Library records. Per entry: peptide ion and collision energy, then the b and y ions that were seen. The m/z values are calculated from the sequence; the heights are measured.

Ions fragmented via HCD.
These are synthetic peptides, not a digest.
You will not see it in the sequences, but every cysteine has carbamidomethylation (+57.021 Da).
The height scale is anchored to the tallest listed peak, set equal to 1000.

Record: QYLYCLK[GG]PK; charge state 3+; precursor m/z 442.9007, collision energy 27
147.113   80 y1+
243.655   20 y3++
244.166   1000 y2+
292.129   100 b2+
300.197   10 y4++
380.213   70 y5++
405.213   190 b3+
461.744   90 y6++
486.303   460 y3+
518.286   30 y7++
568.277   110 b4+
599.388   280 y4+
728.307   40 b5+
759.418   150 y5+
841.391   60 b6+
922.482   40 y6+

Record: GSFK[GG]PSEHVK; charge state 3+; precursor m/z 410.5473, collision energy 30
145.061   160 b2+
147.113   90 y1+
192.124   20 y3++
246.181   70 y2+
267.637   30 b4++
292.129   10 b3+
316.164   10 b5++
348.687   400 y6++
383.240   90 y3+
424.201   10 b7++
469.756   220 y7++
512.283   60 y4+
534.267   30 b4+
543.291   50 y8++
599.315   220 y5+
696.367   1000 y6+

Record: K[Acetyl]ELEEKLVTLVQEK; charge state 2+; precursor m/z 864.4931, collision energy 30
147.113   280 y1+
276.155   410 y2+
300.155   1000 b2+
404.214   520 y3+
413.239   490 b3+
503.282   520 y4+
542.282   330 b4+
556.814   70 b9++
613.356   340 b10++
616.366   300 y5+
671.325   330 b5+
714.919   640 y12++
717.414   620 y6+
779.440   290 y13++
799.420   200 b6+
816.483   640 y7+
912.504   440 b7+
929.567   730 y8+
1011.572   540 b8+
1057.662   470 y9+
1112.620   110 b9+
1186.704   380 y10+
1225.704   300 b10+
1315.747   470 y11+
1324.772   330 b11+
1428.831   430 y12+

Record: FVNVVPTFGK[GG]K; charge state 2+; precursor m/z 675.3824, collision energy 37
147.113   30 y1+
247.144   370 b2+
361.187   930 b3+
389.251   210 y2+
396.224   30 y6++
446.272   360 y3+
460.255   210 b4+
559.324   20 b5+
593.341   260 y4+
694.388   120 y5+
791.441   1000 y6+
890.509   200 y7+
989.578   30 y8+
1103.621   50 y9+

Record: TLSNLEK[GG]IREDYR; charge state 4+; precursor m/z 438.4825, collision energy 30
175.119   100 y1+
215.139   290 b2+
338.182   1000 y2+
369.680   70 y5++
416.214   70 b4+
426.222   260 y6++
445.905   40 y9+++
529.298   90 b5+
547.291   550 y7++
582.252   40 y4+
611.812   650 y8++
668.354   610 y9++
725.376   210 y10++
768.892   210 y11++

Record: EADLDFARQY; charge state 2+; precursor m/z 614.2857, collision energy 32
182.081   120 y1+
201.087   80 b2+
310.140   30 y2+
316.114   180 b3+
466.241   190 y3+
537.278   340 y4+
544.225   20 b5+
684.346   740 y5+
799.373   1000 y6+
912.457   270 y7+
918.432   40 b8+
1027.484   360 y8+
1046.490   30 b9+
1098.521   40 y9+

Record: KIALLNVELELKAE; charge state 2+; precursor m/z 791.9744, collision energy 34
148.060   143 y1+
219.098   191 y2+
242.186   905 b2+
313.223   286 b3+
347.193   1000 y3+
426.307   286 b4+
441.276   95 b8++
460.277   429 y4+
539.392   333 b5+
589.319   143 y5+
653.434   95 b6+
702.403   143 y6+
718.448   286 b13++
752.503   286 b7+
831.446   143 y7+
881.545   381 b8+
930.514   95 y8+
994.630   286 b9+
1044.557   191 y9+
1123.672   667 b10+
1157.641   191 y10+
1236.756   381 b11+
1270.725   95 y11+
1341.762   191 y12+

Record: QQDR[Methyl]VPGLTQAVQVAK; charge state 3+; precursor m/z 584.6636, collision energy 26
147.113   130 y1+
218.150   170 y2+
257.124   30 b2+
317.218   110 y3+
321.172   80 b5++
369.698   30 b6++
372.224   160 y7++
398.209   90 b7++
422.748   390 y8++
445.277   180 y4+
454.751   300 b8++
505.275   230 b9++
544.345   470 y5+
556.327   410 y11++
569.304   180 b10++
604.823   180 b11++
615.382   1000 y6+
641.337   240 b5+
654.357   90 b12++
718.386   40 b13++
743.441   760 y7+
748.433   500 y14++
795.411   150 b7+
812.462   190 y15++
844.489   660 y8+
908.495   400 b8+
1009.543   120 b9+
1014.594   130 y10+
1111.647   90 y11+

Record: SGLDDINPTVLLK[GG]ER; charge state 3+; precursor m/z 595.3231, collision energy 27
145.061   120 b2+
175.119   80 y1+
258.145   240 b3+
304.162   130 y2+
330.195   60 y4++
373.172   130 b4+
386.737   150 y5++
488.199   130 b5+
535.322   570 y8++
546.299   630 y3+
592.343   190 y9++
601.283   100 b6+
648.885   90 y10++
659.383   820 y4+
706.399   170 y11++
715.326   200 b7+
763.912   320 y12++
772.468   1000 y5+
820.454   60 y13++
871.536   560 y6+
913.426   60 b9+
972.584   170 y7+
1012.495   180 b10+
1069.636   510 y8+
1125.579   70 b11+
1183.679   100 y9+

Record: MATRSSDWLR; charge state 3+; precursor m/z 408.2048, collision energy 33
175.119   300 y1+
203.085   90 b2+
288.203   50 y2+
295.158   40 y4++
304.133   70 b3+
375.166   30 b7++
382.190   160 y6++
460.234   40 b4+
460.241   160 y7++
474.282   320 y3+
510.765   410 y8++
546.283   1000 y9++
547.266   90 b5+
589.309   30 y4+
676.341   40 y5+
749.325   20 b7+
763.373   130 y6+

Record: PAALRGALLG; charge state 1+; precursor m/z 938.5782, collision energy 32
169.097   130 b2+
189.123   90 y2+
240.134   550 b3+
353.218   320 b4+
509.319   1000 b5+
566.341   100 b6+
586.367   140 y6+
637.378   210 b7+
750.462   250 b8+
841.525   100 y9+
863.546   740 b9+

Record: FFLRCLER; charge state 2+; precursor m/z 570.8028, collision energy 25
175.119   1000 y1+
295.144   210 b2+
304.162   50 y2+
367.192   20 y5++
417.246   30 y3+
423.734   30 y6++
483.747   80 b7++
497.269   30 y7++
564.329   90 b4+
577.276   160 y4+
724.360   40 b5+
837.444   70 b6+
966.487   720 b7+
993.530   30 y7+

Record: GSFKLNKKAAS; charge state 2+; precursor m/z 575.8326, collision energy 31
106.050   40 y1+
145.061   60 b2+
177.087   60 y2+
376.219   180 y4+
420.224   80 b4+
430.272   160 y8++
452.274   320 b8++
487.793   630 b9++
503.806   290 y9++
504.314   160 y5+
523.311   1000 b10++
533.308   180 b5+
547.322   70 y10++
618.357   180 y6+
647.351   70 b6+
731.441   360 y7+
775.446   120 b7+
859.536   80 y8+
903.541   100 b8+

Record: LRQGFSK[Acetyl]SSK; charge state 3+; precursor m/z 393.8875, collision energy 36
147.113   410 y1+
199.629   30 b3++
228.140   40 b4++
234.145   500 y2+
246.145   20 y4++
270.192   400 b2+
289.661   20 y5++
321.177   1000 y3+
398.251   150 b3+
455.272   820 b4+
491.282   430 y4+
533.786   50 y9++
578.314   710 y5+
602.341   150 b5+
689.373   140 b6+
725.383   40 y6+